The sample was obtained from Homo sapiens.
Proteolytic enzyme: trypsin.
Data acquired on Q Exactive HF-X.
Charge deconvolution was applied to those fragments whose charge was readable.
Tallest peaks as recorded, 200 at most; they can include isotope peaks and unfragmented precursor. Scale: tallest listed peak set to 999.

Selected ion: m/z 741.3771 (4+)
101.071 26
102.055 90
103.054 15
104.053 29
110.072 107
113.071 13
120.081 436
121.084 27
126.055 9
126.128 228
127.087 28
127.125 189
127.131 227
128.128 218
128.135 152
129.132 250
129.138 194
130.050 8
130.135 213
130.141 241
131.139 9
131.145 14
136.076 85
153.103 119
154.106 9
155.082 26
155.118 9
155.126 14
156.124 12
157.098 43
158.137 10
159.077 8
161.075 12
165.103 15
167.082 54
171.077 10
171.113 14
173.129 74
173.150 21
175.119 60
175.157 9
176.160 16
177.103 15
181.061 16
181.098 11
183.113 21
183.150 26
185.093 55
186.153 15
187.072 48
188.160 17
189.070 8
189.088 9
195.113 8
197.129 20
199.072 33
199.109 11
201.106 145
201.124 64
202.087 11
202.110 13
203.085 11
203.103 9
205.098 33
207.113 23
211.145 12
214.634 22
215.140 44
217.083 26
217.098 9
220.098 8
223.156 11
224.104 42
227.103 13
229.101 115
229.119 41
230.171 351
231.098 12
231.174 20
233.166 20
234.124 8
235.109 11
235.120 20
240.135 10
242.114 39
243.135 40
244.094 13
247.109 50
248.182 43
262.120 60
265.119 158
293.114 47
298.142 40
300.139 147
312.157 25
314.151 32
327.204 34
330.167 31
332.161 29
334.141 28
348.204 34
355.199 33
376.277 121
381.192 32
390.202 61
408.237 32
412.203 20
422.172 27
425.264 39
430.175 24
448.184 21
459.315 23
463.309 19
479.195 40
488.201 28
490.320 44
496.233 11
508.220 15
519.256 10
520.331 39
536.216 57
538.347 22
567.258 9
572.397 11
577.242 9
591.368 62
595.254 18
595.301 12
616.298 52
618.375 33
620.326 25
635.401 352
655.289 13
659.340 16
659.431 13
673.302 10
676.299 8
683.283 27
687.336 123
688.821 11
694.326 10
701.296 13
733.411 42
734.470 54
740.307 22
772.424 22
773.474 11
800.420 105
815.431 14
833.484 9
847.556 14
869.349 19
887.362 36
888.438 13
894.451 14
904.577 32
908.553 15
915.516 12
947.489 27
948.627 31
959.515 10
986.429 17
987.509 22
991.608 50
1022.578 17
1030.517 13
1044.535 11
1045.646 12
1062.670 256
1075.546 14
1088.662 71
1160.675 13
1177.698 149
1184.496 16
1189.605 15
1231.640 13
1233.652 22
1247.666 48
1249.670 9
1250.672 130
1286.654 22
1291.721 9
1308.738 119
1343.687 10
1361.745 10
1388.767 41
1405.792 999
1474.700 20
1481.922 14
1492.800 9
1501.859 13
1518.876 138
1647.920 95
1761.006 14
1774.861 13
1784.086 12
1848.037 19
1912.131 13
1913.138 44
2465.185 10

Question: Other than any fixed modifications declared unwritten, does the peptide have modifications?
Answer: Yes, record a TMT 6/10/11-plex tag on K19 and a TMT 6/10/11-plex tag on K22.

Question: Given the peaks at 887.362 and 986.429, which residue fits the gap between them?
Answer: The two peaks differ by 99.067; this matches valine (V), residue mass 99.068.

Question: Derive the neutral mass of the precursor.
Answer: It is 2961.479 Da, since (m/z − 1.00728) × 4 gives that value.

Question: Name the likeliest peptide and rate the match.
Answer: EYFGGFGEVESIELPMDNK(+229.16)TNK(+229.16)
ID confidence: 99%

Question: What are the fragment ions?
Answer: 102.055 (a1); 104.053 (imm. M); 120.081 (imm. F); 121.084 (imm. F+i); 126.128 (reporter ion); 127.125 (reporter ion); 127.131 (reporter ion); 128.128 (reporter ion); 128.135 (reporter ion); 129.132 (reporter ion); 129.138 (reporter ion); 130.135 (reporter ion); 130.141 (reporter ion); 131.139 (reporter ion); 131.145 (reporter ion); 136.076 (imm. Y); 159.077 (int GE-CO); 173.129 (int SI-CO); 177.103 (int FG-CO); 183.113 (int SI-H2O); 183.150 (int LP-CO); 187.072 (int GE); 189.088 (int ES-CO); 199.072 (int ES-H2O); 201.106 (int PM-CO); 201.124 (int SI); 202.110 (int PM-CO+i); 205.098 (int FG); 211.145 (int LP); 215.140 (int IE-CO); 217.083 (int ES); 229.101 (int PM); 229.119 (int EV); 230.171 (tag ion); 231.174 (tag ion+i); 243.135 (int IE); 262.120 (int FGG); 265.119 (a2); 293.114 (b2); 312.157 (int ESI-H2O); 330.167 (int ESI); 334.141 (int FGE); 376.277 (y1); 422.172 (b3-H2O); 459.315 (int K(+229.16)T); 479.195 (b4-H2O); 490.320 (y2); 536.216 (b5-H2O); 591.368 (y3); 673.302 (a6); 683.283 (b6-H2O); 701.296 (b6); 815.431 (int PMDNK(+229.16)); 869.349 (b8-H2O); 887.362 (b8); 915.516 (y12-H2O(2+)); 948.627 (y4); 986.429 (b9); 1045.646 (y5-NH3); 1062.670 (y5); 1160.675 (y6-NH3); 1177.698 (y6); 1184.496 (b11-H2O); 1233.652 (y18(2+)); 1291.721 (y7-NH3); 1308.738 (y7); 1388.767 (y8-NH3); 1405.792 (y8); 1501.859 (y9-NH3); 1518.876 (y9); 1647.920 (y10); 1761.006 (y11); 1848.037 (y12)

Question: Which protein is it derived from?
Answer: Heterogeneous nuclear ribonucleoprotein D0 (HNRNPD, Q14103), residues 200 to 221.